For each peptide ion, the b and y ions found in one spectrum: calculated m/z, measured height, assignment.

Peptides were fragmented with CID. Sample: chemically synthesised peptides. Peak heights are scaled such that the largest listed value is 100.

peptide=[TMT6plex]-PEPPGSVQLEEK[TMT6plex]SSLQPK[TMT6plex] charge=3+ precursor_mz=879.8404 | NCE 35
376.276 4 y1+
456.266 30 b2+
473.328 30 y2+
553.318 2 b3+
601.387 3 y3+
623.400 9 y7++
687.922 5 y8++
707.393 1 b5+
714.471 3 y4+
752.443 3 y9++
794.425 2 b6+
801.503 5 y5+
808.985 3 y10++
888.535 4 y6+
893.493 2 b7+
919.009 3 b13++
962.525 7 b14++
994.575 6 y14++
1019.067 11 b15++
1021.552 3 b8+
1043.101 9 y15++
1083.096 59 b16++
1091.628 100 y16++
1134.636 1 b9+
1156.149 2 y17++
1245.793 2 y7+
1263.678 3 b10+
1374.836 2 y8+
1392.721 3 b11+
1503.878 1 y9+

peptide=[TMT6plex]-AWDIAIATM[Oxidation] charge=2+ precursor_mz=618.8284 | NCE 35
267.101 26 y2+
338.138 44 y3+
451.222 15 y4+
487.287 5 b2+
522.259 9 y5+
602.314 3 b3+
635.343 1 y6+
715.398 9 b4+
786.435 26 b5+
899.519 100 b6+
970.556 55 b7+
1071.604 38 b8+

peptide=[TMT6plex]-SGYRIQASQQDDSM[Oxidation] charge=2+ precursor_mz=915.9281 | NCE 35
374.224 1 b2+
483.139 6 y4+
537.287 2 b3+
546.804 11 b8++
674.862 7 b10++
693.388 3 b4+
729.320 3 y12++
732.376 57 b11++
739.256 1 y6+
757.831 2 y13++
789.889 100 b12++
806.472 5 b5+
826.288 3 y7+
833.405 20 b13++
897.325 21 y8+
934.531 5 b6+
1005.568 4 b7+
1025.384 1 y9+
1092.600 2 b8+
1220.658 3 b9+